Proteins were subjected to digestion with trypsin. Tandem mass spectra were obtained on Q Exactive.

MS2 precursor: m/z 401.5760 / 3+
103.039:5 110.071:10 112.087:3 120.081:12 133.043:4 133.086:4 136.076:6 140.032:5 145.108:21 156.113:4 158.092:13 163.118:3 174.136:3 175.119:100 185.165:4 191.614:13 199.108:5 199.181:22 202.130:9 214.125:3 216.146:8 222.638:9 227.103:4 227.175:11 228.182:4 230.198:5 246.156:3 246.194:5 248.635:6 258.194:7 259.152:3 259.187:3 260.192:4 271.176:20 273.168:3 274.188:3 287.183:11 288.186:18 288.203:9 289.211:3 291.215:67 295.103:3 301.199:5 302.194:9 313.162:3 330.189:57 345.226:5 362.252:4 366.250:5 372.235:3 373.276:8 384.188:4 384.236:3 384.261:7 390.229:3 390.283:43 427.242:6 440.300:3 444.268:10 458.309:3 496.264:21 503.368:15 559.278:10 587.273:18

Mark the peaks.
291.215 y(1)+ +K(itraq4)
390.283 y(2)+ +V
503.368 y(3)+ +L
202.130 b(1)+ +(itraq4)-G
330.189 b(2)+ +Q
427.242 b(3)+ +P
587.273 b(4)+ +C(cam)
274.188 y(1)-NH3+
313.162 b(2)-NH3+
174.136 a(1)+
302.194 a(2)+
559.278 a(4)+
133.043 imm. C(cam)
145.108 cleaved tag

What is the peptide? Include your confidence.
(itraq4)-GQPC(cam)ILVK(itraq4)
Reliability: confident, 99%
Alternatives: none in contention

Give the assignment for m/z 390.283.
You are looking at y(2)+ at m/z 390.283, which corresponds to the last 2 residues (VK), charge 1+.

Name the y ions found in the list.
y1, y2 and y3.